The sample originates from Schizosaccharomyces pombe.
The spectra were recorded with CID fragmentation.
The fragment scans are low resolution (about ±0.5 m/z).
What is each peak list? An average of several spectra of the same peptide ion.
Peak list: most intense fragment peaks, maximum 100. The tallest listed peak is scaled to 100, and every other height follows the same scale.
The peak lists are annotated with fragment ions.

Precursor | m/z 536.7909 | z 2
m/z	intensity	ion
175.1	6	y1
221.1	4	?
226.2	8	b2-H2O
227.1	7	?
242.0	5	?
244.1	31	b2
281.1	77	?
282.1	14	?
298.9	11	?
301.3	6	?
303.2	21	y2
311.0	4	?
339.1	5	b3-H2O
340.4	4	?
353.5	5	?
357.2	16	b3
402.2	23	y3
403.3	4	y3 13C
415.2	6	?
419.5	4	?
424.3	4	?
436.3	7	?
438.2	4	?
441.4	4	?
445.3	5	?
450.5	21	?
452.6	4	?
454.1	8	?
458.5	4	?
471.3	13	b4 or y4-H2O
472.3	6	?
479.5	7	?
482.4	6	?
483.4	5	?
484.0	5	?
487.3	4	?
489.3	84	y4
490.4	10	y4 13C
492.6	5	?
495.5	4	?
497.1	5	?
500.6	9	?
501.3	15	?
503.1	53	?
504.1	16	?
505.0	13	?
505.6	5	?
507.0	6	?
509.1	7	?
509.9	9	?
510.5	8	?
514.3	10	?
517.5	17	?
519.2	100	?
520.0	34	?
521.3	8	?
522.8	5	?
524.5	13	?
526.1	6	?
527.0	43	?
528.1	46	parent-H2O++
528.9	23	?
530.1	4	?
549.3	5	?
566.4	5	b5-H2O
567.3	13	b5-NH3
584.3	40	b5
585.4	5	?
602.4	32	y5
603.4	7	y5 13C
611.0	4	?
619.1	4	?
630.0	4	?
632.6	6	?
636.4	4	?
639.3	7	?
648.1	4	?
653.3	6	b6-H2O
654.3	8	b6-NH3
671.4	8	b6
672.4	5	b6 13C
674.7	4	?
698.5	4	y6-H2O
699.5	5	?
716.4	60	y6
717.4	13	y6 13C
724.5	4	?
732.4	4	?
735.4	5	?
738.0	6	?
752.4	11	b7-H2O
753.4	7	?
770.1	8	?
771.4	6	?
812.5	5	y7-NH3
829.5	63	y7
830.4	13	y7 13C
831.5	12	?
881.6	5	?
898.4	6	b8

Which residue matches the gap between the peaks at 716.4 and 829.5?
The distance between the peaks is 113.1, which fits the residue mass of leucine or isoleucine (L/I), 113.1.

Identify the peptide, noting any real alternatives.
DQLNLSVQR
Confidence: almost certain

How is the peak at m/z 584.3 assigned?
At m/z 584.3 the ion is b5, which denotes the first 5 residues (DQLNL), charge 1+.

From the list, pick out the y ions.
y1, y2, y3, y4, y5, y6 and y7.

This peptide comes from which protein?
Nucleoporin nup189 (nup189, Q9UTK4), residues 1155 to 1163.